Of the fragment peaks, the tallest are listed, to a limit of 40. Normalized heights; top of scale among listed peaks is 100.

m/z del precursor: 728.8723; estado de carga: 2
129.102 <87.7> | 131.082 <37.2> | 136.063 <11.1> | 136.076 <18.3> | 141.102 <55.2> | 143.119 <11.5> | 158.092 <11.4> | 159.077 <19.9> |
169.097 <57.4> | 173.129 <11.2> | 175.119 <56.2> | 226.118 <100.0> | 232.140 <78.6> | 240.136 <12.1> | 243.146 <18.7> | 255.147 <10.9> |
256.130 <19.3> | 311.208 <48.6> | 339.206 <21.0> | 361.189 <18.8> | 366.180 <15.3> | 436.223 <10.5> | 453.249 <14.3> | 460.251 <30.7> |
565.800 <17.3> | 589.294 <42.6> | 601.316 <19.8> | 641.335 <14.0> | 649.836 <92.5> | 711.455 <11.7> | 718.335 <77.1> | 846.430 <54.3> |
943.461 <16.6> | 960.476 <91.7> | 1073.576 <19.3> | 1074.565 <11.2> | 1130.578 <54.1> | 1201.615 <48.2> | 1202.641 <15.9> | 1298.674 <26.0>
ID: SAPAGLNKEEVEGR (confidence 99%)
Modified residues: none
Chemical formula: C60H101N19O23
Share of listed intensity explained: 79%
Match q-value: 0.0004
Termini: one end was not made by the enzyme
Identified fragments:
129.102 <87.7> none | 131.082 <37.2> a2 | 136.063 <11.1> none | 136.076 <18.3> none | 141.102 <55.2> int AP-CO | 143.119 <11.5> none | 158.092 <11.4> y1-NH3 | 159.077 <19.9> b2 |
169.097 <57.4> int AP | 173.129 <11.2> none | 175.119 <56.2> y1 | 226.118 <100.0> int PAG | 232.140 <78.6> y2 | 240.136 <12.1> int APA | 243.146 <18.7> int NK | 255.147 <10.9> none |
256.130 <19.3> b3 | 311.208 <48.6> none | 339.206 <21.0> none | 361.189 <18.8> y3 | 366.180 <15.3> b5-H2O | 436.223 <10.5> none | 453.249 <14.3> int PAGLN | 460.251 <30.7> y4 |
565.800 <17.3> y10²⁺ | 589.294 <42.6> y5 | 601.316 <19.8> y11²⁺ | 641.335 <14.0> y12-NH3²⁺ | 649.836 <92.5> y12²⁺ | 711.455 <11.7> none | 718.335 <77.1> y6 | 846.430 <54.3> y7 |
943.461 <16.6> y8-NH3 | 960.476 <91.7> y8 | 1073.576 <19.3> none | 1074.565 <11.2> none | 1130.578 <54.1> y10 | 1201.615 <48.2> y11 | 1202.641 <15.9> none | 1298.674 <26.0> y12

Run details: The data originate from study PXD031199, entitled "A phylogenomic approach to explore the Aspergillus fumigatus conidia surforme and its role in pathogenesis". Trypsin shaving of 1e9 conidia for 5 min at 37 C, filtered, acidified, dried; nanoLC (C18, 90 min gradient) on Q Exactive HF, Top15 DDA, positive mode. Proteolysis was carried out with trypsin. The peptides were measured on Q Exactive HF.